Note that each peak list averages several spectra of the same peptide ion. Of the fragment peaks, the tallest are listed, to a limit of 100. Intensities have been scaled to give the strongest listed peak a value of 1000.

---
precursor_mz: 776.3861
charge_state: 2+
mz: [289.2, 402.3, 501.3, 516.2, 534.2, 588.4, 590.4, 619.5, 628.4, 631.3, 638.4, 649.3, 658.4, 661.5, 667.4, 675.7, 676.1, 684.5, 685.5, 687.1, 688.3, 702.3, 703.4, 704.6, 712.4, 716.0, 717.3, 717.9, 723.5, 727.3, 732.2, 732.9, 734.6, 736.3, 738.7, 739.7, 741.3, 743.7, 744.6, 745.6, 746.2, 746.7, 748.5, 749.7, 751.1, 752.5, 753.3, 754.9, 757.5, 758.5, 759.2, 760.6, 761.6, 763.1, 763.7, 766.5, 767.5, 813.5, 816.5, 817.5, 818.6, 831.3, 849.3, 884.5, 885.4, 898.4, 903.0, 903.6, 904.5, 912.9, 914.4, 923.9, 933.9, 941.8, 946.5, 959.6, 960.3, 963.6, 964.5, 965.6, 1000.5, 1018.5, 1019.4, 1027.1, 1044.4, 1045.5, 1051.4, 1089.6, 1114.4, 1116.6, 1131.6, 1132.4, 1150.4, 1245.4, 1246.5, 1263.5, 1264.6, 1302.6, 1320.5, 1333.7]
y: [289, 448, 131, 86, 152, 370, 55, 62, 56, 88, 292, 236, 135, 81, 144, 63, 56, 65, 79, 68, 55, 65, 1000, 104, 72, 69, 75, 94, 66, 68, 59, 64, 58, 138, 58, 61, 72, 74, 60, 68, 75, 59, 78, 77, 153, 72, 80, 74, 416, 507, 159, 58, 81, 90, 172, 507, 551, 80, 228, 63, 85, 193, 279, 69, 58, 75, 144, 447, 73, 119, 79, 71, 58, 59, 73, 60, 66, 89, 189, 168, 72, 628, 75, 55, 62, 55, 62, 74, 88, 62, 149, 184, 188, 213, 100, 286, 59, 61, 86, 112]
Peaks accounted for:
703.4: y7
1018.5: y10
767.5: precursor-H2O^2
402.3: y4
903.6: y9
588.4: y6
289.2: y3
1263.5: b12
849.3: b8
649.3: b6
816.5: y8
964.5: b9
534.2: b5
1131.6: y11
667.4: y13^2
736.3: b7
658.4: y13-H2O^2
501.3: y5
1333.7: y13
704.6: y7 13C
631.3: b6-H2O
516.2: b5-H2O
1019.4: y10 13C
946.5: b9-H2O
904.5: y9 13C
1000.5: y10-H2O
817.5: y8 13C
1051.4: b10
1302.6: b13-H2O
1264.6: b12 13C
Likeliest peptide: AFSDLDSIDSVLGGR 0.99
Modifications: none; Intensity explained: 48%

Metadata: Taxon: Rattus norvegicus. The experiment used CID for fragmentation. MS2 resolution: low (0.5 m/z tolerance).